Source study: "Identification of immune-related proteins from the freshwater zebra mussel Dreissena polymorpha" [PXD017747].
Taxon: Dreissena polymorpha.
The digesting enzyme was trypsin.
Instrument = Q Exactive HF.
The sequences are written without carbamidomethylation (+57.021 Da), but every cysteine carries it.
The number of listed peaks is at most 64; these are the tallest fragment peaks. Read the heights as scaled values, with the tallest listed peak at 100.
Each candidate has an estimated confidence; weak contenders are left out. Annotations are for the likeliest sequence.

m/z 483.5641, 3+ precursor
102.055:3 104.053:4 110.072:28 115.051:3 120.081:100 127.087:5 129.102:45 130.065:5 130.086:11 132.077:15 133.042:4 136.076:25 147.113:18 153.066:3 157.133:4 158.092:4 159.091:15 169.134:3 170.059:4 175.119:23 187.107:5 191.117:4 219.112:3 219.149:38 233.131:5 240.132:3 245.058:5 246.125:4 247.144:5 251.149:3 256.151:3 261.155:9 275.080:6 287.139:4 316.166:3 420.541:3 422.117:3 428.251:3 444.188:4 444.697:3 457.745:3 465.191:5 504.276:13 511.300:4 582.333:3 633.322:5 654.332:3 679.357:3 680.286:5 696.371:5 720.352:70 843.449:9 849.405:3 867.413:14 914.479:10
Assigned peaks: 104.053 imm(M), 110.072 imm(H), 120.081 imm(F), 129.102 y_1-H2O, 130.086 y_1-NH3, 133.042 imm(C(cam)), 147.113 y_1, 256.151 y_4++, 261.155 y_2, 275.080 b_2, 422.117 b_3, 457.745 y_8++, 511.300 y_4, 582.333 y_5, 679.357 y_6-NH3, 696.371 y_6, 843.449 y_7, 914.479 y_8
Suggested sequence: NCM[Oxidation]IAFNAHLNK
Estimated probability: 99%
Modified residues: oxidation on M3
Precursor mass error: +0.3 ppm
Share of listed intensity explained: 45%
Organism: Dreissena polymorpha
Measured neutral mass: 1447.670 Da
Order not shown by the fragments: N1-C2, H9-L10
Further peaks fit a co-eluting peptide: VFSELSER (2+, m/z 483.75): 175.119 y_1, 247.144 b_2, 504.276 y_4, 633.322 y_5, 720.352 y_6, 867.413 y_7